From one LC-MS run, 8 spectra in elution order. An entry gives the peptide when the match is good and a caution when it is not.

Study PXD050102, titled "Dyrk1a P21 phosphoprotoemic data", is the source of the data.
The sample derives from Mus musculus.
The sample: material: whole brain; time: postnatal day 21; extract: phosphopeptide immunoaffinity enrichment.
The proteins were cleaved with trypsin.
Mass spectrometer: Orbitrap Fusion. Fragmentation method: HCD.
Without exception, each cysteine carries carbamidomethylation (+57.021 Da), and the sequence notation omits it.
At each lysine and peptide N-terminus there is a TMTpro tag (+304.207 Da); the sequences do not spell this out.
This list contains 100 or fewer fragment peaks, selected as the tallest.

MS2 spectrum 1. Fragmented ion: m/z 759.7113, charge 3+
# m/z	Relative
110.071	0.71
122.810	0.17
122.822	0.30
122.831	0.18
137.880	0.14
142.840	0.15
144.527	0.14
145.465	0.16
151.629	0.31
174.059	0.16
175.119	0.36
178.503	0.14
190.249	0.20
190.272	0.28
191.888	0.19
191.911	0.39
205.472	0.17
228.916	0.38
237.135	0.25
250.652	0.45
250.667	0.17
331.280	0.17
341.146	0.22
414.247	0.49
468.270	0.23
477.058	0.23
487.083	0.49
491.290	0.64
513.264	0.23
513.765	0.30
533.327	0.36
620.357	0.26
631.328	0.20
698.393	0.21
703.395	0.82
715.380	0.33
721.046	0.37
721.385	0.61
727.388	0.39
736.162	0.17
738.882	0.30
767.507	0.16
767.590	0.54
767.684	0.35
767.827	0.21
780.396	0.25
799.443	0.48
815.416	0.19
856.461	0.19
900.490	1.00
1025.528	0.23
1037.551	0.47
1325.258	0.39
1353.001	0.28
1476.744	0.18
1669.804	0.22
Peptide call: EVST[Phospho]PQDVHTTQGVPAAR
Estimated probability: 98%
Lower-ranked matches: none in contention
Modifications: phosphorylation on T4 | Explained intensity: 35% | Protein match: Intermembrane lipid transfer protein VPS13C (Vps13c, Q8BX70)
Annotated peaks: y1 = 175.119; y4 = 414.247; y7 = 698.393; y8 = 799.443; y9 = 900.490; y10 = 1037.551; y14 = 1476.744; y14 2+ = 738.882; b2 = 533.327; b3 = 620.357; y15-H3PO4 2+ = 780.396; b4-H3PO4 = 703.395; internal PQD = 341.146; imm. H = 110.071

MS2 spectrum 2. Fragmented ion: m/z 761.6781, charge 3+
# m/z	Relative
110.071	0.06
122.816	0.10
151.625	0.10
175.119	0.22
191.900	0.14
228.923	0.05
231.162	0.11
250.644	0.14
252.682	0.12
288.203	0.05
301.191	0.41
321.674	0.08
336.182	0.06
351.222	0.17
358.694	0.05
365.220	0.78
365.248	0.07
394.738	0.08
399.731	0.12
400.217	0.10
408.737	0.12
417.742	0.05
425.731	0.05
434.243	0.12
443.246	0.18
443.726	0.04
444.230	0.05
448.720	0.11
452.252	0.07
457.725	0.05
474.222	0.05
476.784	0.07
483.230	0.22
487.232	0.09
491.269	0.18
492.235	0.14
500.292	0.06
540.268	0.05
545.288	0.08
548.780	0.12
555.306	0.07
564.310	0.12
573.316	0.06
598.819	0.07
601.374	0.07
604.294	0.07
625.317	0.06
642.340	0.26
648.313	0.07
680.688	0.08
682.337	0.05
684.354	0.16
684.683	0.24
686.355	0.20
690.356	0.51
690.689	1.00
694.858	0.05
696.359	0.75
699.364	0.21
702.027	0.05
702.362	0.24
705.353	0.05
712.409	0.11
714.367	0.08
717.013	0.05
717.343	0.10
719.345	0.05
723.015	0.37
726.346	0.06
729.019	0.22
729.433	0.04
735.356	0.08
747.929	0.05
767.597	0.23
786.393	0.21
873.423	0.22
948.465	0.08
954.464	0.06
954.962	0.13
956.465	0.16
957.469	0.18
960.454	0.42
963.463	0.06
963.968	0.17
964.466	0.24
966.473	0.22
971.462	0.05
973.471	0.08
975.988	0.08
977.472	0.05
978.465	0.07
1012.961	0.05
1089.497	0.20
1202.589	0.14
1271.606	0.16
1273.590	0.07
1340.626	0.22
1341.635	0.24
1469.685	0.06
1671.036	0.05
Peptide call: RAS[Phospho]QSS[Phospho]LESSSGPPCIR
Estimated probability: 98%
Lower-ranked matches: none in contention
Modifications: phosphorylation on S3 and phosphorylation on S6 | Explained intensity: 30% | Protein match: Regulating synaptic membrane exocytosis protein 1 (Rims1, Q99NE5)
Annotated peaks: y1 = 175.119; y2 = 288.203; y4 = 545.288; y5 = 642.340; y5 2+ = 321.674; y7 = 786.393; y8 = 873.423; y9 = 960.454; y10 = 1089.497; y11 = 1202.589; b1 2+ = 231.162; b5 2+ = 457.725; y5-NH3 = 625.317; y12-H3PO4 = 1271.606; b3-H3PO4 = 601.374; b3-H3PO4 2+ = 301.191; b4-H3PO4 = 729.433; b4-H3PO4 2+ = 365.220; b5-H3PO4 2+ = 408.737; b5-H2O 2+ = 448.720; b6-H3PO4 2+ = 492.235; b7-H3PO4 2+ = 548.780; precursor-H3PO4 3+ = 729.019

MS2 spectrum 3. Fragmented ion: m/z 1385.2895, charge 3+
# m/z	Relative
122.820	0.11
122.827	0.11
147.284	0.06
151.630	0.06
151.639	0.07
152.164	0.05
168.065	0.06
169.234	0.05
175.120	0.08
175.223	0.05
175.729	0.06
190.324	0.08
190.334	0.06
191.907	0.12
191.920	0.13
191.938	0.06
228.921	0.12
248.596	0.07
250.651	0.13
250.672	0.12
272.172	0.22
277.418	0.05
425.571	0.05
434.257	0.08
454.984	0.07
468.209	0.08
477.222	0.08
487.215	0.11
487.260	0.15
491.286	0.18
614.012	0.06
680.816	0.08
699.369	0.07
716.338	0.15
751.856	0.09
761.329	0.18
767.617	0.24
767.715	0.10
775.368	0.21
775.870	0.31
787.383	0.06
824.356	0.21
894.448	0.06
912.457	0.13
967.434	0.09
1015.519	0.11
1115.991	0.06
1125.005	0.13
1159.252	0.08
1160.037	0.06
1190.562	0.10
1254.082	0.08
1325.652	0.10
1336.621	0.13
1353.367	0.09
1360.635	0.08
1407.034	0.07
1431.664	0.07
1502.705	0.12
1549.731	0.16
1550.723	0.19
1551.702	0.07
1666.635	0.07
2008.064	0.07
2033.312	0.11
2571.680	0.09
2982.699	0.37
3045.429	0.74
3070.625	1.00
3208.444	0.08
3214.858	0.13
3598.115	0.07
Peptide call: EGAHTSGASEEAAAGSSESGSTLQPPSADST[Phospho]PDVNQSPR
Estimated probability: 55%
Lower-ranked matches: EGAHTSGASEEAAAGSSESGSTLQPPSADS[Phospho]TPDVNQSPR 20%; EGAHTSGASEEAAAGSSESGSTLQPPS[Phospho]ADSTPDVNQSPR 10%
Too few site-determining ions to place the modification firmly.
Protein match: MAP kinase-activating death domain protein (Madd, A2AGQ4)
Annotated peaks (first sequence): y1 = 175.120; y2 = 272.172; y4 = 487.260; y8 = 912.457; y15 2+ = 824.356; b1 = 434.257; b2 = 491.286; b4 = 699.369; b8 = 1015.519; b11 = 1360.635; b11 2+ = 680.816; b12 = 1431.664; b12 2+ = 716.338; b13 = 1502.705; b13 2+ = 751.856; b14 2+ = 787.383; b18 2+ = 967.434; b24 2+ = 1254.082; y8-H2O = 894.448; y15-H3PO4 = 1549.731; y15-H3PO4 2+ = 775.368; internal PPSAD = 468.209; y15-H3PO4 2+ isotope = 775.870; y15-H3PO4 isotope = 1550.723

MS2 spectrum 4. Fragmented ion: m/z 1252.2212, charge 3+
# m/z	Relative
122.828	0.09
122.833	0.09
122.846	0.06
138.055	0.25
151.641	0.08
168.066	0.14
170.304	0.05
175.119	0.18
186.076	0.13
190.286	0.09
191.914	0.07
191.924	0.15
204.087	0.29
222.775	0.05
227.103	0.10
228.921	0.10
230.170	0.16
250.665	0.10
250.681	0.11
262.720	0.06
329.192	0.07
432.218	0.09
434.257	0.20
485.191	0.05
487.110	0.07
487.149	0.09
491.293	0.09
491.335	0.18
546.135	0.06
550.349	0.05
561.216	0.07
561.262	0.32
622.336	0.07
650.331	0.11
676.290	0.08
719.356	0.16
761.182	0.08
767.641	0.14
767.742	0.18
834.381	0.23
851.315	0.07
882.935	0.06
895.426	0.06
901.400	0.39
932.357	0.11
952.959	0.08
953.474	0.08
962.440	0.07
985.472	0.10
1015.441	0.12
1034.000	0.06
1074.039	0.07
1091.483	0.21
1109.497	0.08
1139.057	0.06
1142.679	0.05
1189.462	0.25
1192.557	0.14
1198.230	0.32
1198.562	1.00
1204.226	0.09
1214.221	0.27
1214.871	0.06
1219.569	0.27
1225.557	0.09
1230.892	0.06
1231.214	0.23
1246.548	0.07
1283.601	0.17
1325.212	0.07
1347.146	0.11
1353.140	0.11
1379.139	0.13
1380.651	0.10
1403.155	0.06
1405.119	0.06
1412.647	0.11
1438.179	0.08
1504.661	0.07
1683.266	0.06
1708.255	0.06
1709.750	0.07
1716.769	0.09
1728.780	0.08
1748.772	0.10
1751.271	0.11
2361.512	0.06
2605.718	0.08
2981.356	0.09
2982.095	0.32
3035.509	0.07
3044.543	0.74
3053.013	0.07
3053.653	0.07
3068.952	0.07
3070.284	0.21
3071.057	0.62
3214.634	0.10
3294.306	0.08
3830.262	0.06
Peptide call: ESES[Phospho]DQEPEEEIGM[Oxidation]TSEKNPQDEQER
Estimated probability: 95%
Lower-ranked matches: none in contention
Modifications: phosphorylation on S4 and oxidation on M14 | Explained intensity: 25% | Protein match: Isoform 3 of Ankyrin-2 (Ank2, Q8C8R3-3)
Annotated peaks: y1 = 175.119; y3 = 432.218; y4 = 561.262; y5 = 676.290; y7 = 901.400; y8 = 1015.441; y12 2+ = 882.935; y19 2+ = 1283.601; b1 = 434.257; b3 = 650.331; b5 = 932.357; b7 = 1189.462; y21-H2O 2+ = 1403.155; b4-H3PO4 = 719.356; b5-H3PO4 = 834.381; b6-H3PO4 = 962.440; b7-H3PO4 = 1091.483; b21-H3PO4 = 2981.356; a3 = 622.336; precursor-H3PO4 3+ = 1219.569; precursor-CH4SO 3+ = 1230.892; precursor-NH3 3+ = 1246.548; internal EPEE = 485.191

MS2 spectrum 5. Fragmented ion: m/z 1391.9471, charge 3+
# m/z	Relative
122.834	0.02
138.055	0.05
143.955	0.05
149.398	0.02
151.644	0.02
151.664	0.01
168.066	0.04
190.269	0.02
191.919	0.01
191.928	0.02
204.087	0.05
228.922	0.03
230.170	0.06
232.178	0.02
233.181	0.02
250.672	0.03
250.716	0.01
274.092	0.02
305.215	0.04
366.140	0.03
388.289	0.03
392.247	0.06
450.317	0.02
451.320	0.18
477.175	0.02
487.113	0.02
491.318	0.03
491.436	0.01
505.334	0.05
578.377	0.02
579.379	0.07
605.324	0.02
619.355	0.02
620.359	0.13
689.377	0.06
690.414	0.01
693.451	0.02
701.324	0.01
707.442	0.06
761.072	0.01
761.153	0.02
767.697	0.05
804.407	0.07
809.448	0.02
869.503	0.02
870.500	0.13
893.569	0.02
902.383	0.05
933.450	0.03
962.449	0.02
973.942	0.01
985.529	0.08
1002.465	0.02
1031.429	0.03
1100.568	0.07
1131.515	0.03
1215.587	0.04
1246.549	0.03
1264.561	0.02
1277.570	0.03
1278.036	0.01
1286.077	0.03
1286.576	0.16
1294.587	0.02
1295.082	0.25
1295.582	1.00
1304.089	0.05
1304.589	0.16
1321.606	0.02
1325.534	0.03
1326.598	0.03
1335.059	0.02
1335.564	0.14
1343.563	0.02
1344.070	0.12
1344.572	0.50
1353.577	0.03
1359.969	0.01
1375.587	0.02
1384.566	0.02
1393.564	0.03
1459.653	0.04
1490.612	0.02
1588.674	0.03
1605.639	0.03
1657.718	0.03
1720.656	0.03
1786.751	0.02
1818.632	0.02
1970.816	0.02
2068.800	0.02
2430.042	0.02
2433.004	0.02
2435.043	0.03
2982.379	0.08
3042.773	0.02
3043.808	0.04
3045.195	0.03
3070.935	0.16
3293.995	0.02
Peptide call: GQDNQDSSHQESSLQQEAGEDSVS[Phospho]S[Phospho]GETVELK
Estimated probability: 10%
Lower-ranked matches: GQDNQDSSHQESSLQQEAGEDS[Phospho]VSS[Phospho]GETVELK 10%; GQDNQDSSHQESSLQQEAGEDS[Phospho]VS[Phospho]SGETVELK 5%; GQDNQDSSHQES[Phospho]SLQQEAGEDSVSS[Phospho]GETVELK 5%; another sequence or form 70%
Too few site-determining ions to place the modification firmly.
Annotated peaks (first sequence): y1 = 451.320; y3 = 693.451; y5 = 893.569; b3 = 605.324; b6 = 962.449; b10 2+ = 701.324; tag ion = 305.215

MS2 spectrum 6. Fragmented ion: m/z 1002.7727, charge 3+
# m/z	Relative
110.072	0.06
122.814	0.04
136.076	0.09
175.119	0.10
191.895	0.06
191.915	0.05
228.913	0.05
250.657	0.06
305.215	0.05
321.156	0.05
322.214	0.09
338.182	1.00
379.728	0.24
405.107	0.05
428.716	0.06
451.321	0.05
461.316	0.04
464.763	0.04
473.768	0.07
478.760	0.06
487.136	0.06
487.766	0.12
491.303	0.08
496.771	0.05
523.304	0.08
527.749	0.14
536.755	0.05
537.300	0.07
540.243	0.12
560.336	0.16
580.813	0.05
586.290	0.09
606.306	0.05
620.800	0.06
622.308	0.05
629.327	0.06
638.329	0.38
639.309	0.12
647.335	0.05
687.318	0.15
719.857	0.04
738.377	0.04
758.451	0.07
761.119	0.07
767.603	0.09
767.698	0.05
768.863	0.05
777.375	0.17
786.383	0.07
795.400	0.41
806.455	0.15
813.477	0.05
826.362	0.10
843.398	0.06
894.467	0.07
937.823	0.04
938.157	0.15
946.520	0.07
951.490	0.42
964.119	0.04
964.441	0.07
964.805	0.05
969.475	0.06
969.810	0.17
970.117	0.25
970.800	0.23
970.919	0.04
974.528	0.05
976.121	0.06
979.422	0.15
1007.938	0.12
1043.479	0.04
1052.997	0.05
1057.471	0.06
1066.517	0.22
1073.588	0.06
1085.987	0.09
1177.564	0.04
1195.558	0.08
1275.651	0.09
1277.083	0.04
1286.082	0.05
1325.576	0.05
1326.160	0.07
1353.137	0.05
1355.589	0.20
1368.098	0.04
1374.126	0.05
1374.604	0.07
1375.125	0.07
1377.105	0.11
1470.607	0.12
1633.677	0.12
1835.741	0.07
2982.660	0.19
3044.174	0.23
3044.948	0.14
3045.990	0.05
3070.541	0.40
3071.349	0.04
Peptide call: RIS[Phospho]DSEVSDYDCEDGVGVVSDYR
Estimated probability: 99%
Lower-ranked matches: none in contention
Modifications: phosphorylation on S3 | Explained intensity: 56% | Protein match: Regulating synaptic membrane exocytosis protein 2 (Rims2, Q9EQZ7)
Annotated peaks: y1 = 175.119; y2 = 338.182; y4 = 540.243; y5 = 639.309; y6 = 738.377; y7 = 795.400; y8 = 894.467; y9 = 951.490; y10 = 1066.517; y11 = 1195.558; y12 = 1355.589; y13 = 1470.607; y14 = 1633.677; y16 = 1835.741; b1 = 461.316; b4 2+ = 428.716; b6 2+ = 536.755; b7 2+ = 586.290; b9 2+ = 687.318; b11 2+ = 826.362; y2-NH3 = 321.156; b3-H3PO4 2+ = 322.214; b4-H3PO4 = 758.451; b4-H3PO4 2+ = 379.728; b6-H3PO4 = 974.528; b6-H3PO4 2+ = 487.766; b6-H2O 2+ = 527.749; b7-H3PO4 = 1073.588; b7-H3PO4 2+ = 537.300; b8-H3PO4 2+ = 580.813; b8-H2O 2+ = 620.800; b9-H3PO4 = 1275.651; b9-H3PO4 2+ = 638.329; b10-H3PO4 2+ = 719.857; b14-H3PO4 2+ = 979.422; b15-H3PO4 2+ = 1007.938; b16-H3PO4 2+ = 1057.471; b17-H3PO4 2+ = 1085.987; b21-H3PO4 2+ = 1286.082; precursor-H3PO4 3+ = 970.117; internal DCE = 405.107; imm. Y = 136.076; tag ion = 305.215

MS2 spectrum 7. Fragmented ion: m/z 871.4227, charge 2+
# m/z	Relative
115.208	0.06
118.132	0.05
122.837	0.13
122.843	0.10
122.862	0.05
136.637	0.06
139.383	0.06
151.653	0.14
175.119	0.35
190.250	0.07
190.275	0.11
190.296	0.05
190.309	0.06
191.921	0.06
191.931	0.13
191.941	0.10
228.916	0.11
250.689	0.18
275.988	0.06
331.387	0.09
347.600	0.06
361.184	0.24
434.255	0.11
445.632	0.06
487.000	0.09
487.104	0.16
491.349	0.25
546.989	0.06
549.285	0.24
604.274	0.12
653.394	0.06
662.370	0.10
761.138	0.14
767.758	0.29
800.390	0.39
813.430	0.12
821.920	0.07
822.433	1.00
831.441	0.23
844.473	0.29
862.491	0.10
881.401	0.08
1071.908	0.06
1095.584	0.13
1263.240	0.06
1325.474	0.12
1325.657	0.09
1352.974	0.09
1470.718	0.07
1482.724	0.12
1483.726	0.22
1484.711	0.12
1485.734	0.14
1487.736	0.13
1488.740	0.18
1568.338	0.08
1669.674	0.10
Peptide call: EDLLS[Phospho]PVQDADR
Estimated probability: 99%
Lower-ranked matches: none in contention
Modifications: phosphorylation on S5 | Explained intensity: 37% | Protein match: SLIT and NTRK-like protein 5 (Slitrk5, Q810B7)
Annotated peaks: y1 = 175.119; y3 = 361.184; y5 = 604.274; y7 = 800.390; b1 = 434.255; b2 = 549.285; b3 = 662.370; y10-H3PO4 = 1095.584; b5-H3PO4 = 844.473; precursor-H3PO4 2+ = 822.433

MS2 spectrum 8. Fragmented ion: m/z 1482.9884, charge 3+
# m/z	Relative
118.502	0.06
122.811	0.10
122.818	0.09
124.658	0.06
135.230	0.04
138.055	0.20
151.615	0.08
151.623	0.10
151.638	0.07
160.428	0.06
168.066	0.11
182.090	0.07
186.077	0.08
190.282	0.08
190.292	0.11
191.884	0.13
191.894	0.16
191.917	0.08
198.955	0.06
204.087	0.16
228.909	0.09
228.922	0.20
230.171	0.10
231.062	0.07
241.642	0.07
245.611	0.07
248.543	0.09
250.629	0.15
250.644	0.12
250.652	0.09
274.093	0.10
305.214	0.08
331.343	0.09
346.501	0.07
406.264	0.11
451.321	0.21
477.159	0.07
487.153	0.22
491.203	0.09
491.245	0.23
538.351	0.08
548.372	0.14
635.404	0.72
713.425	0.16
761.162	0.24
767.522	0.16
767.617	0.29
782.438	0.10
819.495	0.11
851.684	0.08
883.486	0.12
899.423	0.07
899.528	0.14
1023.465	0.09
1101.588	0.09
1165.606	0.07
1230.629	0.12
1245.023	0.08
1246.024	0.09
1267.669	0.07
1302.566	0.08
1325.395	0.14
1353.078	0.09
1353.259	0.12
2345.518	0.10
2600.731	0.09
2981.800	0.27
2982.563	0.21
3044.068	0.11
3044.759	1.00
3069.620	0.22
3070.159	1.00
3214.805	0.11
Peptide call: THAVSVSDEIS[Phospho]GDET[Phospho]DDYAEIIDEEDTYTM[Oxidation]PSK
Estimated probability: 15%
Lower-ranked matches: THAVSVSDEIS[Phospho]GDETDDY[Phospho]AEIIDEEDTYTM[Oxidation]PSK 15%; THAVSVSDEIS[Phospho]GDETDDYAEIIDEEDTY[Phospho]TM[Oxidation]PSK 10%; THAVSVSDEIS[Phospho]GDETDDYAEIIDEEDT[Phospho]YTM[Oxidation]PSK 10%; another sequence or form 50%
Too few site-determining ions to place the modification firmly.
Annotated peaks (first sequence): y1 = 451.321; y2 = 538.351; y3 = 635.404; y4 = 782.438; y5 = 883.486; b1 = 406.264; b4 = 713.425; b6 = 899.528; b8 = 1101.588; b9 = 1230.629; y5-CH4SO = 819.495; tag ion = 305.214